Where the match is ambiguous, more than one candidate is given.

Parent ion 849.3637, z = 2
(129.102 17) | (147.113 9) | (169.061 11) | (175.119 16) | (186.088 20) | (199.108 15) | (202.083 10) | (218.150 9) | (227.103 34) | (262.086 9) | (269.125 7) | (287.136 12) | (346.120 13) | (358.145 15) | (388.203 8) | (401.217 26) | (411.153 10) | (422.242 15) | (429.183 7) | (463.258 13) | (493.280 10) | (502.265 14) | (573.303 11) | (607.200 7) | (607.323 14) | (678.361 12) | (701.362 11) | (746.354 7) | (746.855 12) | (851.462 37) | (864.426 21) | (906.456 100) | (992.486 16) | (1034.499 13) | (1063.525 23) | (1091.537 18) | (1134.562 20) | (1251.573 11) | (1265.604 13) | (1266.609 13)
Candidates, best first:
1) GQTC[+57.0215]C[+57.0215]GQPMANAGFAK (99%)
Modified residues: carbamidomethylation on C4 and carbamidomethylation on C5
Precursor mass error: +0.5 ppm
Backbone bonds with an ion: 11 of 15
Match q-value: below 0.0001
Measured neutral mass: 1696.713 Da
Annotated peaks: 906.456 y9, 186.088 b2, 1091.537 y11, 129.102 y1-H2O, 422.242 y4, 607.323 y6, 346.120 int(C[+57.0215]GQ), 287.136 b3, 678.361 y7, 169.061 b2-NH3, 1251.573 y12, 493.280 y5, 147.113 y1, 262.086 int(TC[+57.0215]), 218.150 y2, 269.125 b3-H2O, 607.200 b5

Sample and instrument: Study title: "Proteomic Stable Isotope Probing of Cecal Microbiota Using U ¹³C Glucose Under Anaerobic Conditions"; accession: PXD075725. Proteins were cut into peptides with trypsin. Mass spectrometer: Orbitrap Fusion Lumos. Fragmentation method: HCD.